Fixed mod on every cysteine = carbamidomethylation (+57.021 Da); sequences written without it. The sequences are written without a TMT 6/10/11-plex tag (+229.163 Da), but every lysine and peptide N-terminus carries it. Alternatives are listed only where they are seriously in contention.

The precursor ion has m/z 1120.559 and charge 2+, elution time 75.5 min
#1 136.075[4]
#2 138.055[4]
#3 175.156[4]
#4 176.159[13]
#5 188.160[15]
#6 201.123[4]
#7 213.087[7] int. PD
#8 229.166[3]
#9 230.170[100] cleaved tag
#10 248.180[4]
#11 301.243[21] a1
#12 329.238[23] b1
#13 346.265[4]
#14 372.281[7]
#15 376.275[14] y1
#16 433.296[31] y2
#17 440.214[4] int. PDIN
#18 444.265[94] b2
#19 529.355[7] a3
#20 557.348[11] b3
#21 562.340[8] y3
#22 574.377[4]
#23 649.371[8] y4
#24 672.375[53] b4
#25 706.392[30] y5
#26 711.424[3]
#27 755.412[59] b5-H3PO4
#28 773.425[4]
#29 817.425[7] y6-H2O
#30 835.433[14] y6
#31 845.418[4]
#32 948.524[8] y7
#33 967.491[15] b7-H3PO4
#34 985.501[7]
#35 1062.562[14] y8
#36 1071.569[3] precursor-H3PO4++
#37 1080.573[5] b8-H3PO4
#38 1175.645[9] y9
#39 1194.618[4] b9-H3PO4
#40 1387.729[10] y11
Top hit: VDIDT[+79.9663]PDINIEGSEGK
Confidence: 99%
PTMs: phosphorylation on T5
Intensity explained: 87%
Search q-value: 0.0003
Protein: Neuroblast differentiation-associated protein AHNAK (AHNAK, Q09666)
Location: 3712-3727
Species: Homo sapiens
Order not fixed by the main ion series: P6-D7

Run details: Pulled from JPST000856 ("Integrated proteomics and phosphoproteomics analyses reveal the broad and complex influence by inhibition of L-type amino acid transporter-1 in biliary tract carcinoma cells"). Material from Homo sapiens was analysed. Sample conditions: strain: KKU-100; material: biliary tract cancer cells; extract: IMAC phosphopeptide enrichment. Proteolysis was carried out with trypsin. Mass spectrometer used: Q Exactive.